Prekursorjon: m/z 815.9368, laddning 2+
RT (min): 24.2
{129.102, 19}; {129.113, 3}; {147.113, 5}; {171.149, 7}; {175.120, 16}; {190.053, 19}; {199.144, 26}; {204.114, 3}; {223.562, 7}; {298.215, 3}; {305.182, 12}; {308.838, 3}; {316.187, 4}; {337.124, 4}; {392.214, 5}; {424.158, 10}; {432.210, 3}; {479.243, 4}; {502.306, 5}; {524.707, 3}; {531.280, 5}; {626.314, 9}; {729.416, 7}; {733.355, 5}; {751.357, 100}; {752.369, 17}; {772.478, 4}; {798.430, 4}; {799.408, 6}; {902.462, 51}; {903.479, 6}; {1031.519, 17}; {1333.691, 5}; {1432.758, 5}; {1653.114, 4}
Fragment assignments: 129.11 immonium R, 171.15 a2, 175.12 y1, 199.14 b2, 298.22 b3, 432.21 internal SSKE, 729.42 b7, 902.46 y9, 1031.52 y10, 1333.69 y13, 1432.76 y14
Putative peptide: VVVSSKEPAVSANSTR
P(correct): 90%
Modifications: none; Elemental formula: C68H119N21O25; Calculated monoisotopic mass: 1629.8686 Da; Precursor error: -5.9 ppm; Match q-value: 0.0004; From protein: WD repeat and HMG-box DNA-binding protein 1 (Wdhd1, P59328); Protein's organism: Mus musculus; Precursor neutral mass: 1629.859 Da; Order taken from the database: S4-K6, P8-T15

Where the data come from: The origin of the sample is Mus musculus. Sample details: material: male germ cells; fraction: fraction 3. Digestion protease: trypsin. Instrument used: Q Exactive HF. Fragmentation used: HCD.